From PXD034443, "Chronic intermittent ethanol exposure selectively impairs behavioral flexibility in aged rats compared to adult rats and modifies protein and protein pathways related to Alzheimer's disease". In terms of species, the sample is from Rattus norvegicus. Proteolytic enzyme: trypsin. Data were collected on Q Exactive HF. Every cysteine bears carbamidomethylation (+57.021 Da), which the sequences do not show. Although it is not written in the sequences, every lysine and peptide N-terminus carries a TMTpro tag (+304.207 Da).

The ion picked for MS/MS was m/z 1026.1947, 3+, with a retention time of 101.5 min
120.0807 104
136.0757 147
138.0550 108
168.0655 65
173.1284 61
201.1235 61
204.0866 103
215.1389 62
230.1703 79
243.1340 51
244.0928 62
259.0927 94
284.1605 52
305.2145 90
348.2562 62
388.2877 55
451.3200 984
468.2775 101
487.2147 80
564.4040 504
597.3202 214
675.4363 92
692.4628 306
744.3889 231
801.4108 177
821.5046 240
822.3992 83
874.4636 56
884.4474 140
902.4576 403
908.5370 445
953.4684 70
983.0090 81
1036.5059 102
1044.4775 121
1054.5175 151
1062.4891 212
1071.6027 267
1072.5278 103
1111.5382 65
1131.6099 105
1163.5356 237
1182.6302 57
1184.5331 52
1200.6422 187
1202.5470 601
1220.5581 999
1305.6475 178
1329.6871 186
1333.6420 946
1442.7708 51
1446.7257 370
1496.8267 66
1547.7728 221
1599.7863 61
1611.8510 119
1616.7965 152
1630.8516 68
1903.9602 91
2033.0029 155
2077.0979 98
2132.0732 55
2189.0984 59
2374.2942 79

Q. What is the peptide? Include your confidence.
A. YEFGTCTGILTSLEEYSEQLK
Conf.: 99%
Competing matches: none found

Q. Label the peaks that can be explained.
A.
120.08 immonium F
136.08 immonium Y
173.13 int SL-28
201.12 int SL
215.14 int LT
243.13 int LE
259.09 int EE
305.21 cleaved tag
451.32 y1
468.28 b1
564.40 y2
597.32 b2
675.44 y3-17
692.46 y3
744.39 b3
801.41 b4
821.50 y4
874.46 a5
884.45 b5-18
902.46 b5
908.54 y5
1044.48 b6-18
1062.49 b6
1071.60 y6
1163.54 b7
1182.63 y7-18
1200.64 y7
1202.55 b8-18
1220.56 b8
1305.65 a9
1329.69 y8
1333.64 b9
1442.77 y9
1446.73 b10
1547.77 b11
1616.80 b12-18
1630.85 y11